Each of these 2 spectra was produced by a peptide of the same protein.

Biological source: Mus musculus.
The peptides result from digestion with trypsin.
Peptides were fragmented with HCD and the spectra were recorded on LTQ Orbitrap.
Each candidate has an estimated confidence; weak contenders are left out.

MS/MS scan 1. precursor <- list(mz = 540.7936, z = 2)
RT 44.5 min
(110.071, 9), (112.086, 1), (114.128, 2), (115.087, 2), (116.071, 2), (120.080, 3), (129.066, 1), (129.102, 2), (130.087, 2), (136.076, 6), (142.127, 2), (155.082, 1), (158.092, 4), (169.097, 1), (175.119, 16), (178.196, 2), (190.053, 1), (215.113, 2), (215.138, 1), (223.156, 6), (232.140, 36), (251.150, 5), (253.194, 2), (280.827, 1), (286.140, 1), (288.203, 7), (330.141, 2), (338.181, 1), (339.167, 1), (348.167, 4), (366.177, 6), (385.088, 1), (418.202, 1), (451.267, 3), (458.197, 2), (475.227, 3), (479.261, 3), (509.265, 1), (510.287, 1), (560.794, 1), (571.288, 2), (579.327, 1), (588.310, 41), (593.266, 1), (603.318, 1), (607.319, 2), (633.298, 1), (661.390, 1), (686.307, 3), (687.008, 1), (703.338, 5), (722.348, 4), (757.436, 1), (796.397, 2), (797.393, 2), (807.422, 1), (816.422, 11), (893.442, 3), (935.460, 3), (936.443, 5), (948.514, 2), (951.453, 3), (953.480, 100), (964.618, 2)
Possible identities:
- (me2)-VHIDIGADGR (good, 90%)
Interpreted peaks: 175.119 (y1) | 232.140 (y2) | 418.202 (y4) | 475.227 (y5) | 588.310 (y6) | 703.338 (y7) | 816.422 (y8) | 953.480 (y9) | 158.092 (y1-NH3) | 215.113 (y2-NH3) | 330.141 (y3-NH3) | 458.197 (y5-NH3) | 571.288 (y6-NH3) | 686.307 (y7-NH3) | 129.066 (int. GA) | 223.156 (int. HI-CO) | 251.150 (int. HI) | 286.140 (int. DIG) | 366.177 (int. HID) | 479.261 (int. HIDI) | 110.071 (imm(H)) | 112.086 (imm(R-NH3))

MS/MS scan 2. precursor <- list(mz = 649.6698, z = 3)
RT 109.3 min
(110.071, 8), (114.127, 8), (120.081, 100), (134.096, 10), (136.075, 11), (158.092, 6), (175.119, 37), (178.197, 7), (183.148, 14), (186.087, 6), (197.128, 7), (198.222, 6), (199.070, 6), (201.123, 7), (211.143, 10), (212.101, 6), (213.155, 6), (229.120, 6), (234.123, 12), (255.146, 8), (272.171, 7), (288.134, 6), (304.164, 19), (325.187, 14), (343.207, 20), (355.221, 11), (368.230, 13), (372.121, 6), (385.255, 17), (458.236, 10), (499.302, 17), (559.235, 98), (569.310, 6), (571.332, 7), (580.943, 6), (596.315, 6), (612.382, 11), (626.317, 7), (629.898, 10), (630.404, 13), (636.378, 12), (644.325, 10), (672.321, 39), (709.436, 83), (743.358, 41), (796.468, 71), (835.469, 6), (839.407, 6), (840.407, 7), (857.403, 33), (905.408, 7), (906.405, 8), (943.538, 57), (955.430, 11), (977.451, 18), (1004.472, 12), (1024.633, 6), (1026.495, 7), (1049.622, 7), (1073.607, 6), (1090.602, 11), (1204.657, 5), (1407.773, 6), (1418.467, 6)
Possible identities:
- (me2)-ATENDIANFFSPLNPIR (good, 90%)
Interpreted peaks: 175.119 (y1) | 385.255 (y3) | 499.302 (y4) | 612.382 (y5) | 709.436 (y6) | 355.221 (y6(2+)) | 796.468 (y7) | 943.538 (y8) | 1090.602 (y9) | 1204.657 (y10) | 201.123 (b2) | 559.235 (b5) | 672.321 (b6) | 743.358 (b7) | 857.403 (b8) | 1004.472 (b9) | 158.092 (y1-NH3) | 368.230 (y3-NH3) | 644.325 (a6) | 183.148 (int. PL-CO) | 186.087 (int. AN) | 211.143 (int. PL) | 212.101 (int. NP) | 229.120 (int. DI) | 325.187 (int. PLN) | 120.081 (imm(F))

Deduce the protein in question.
Heterogeneous nuclear ribonucleoprotein H3 (Hnrnph3, D3Z3N4).

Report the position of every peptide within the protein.
ATENDIANFFSPLNPIR (206-222), VHIDIGADGR (223-232).

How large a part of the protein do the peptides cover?
27 out of 346 residues (8%).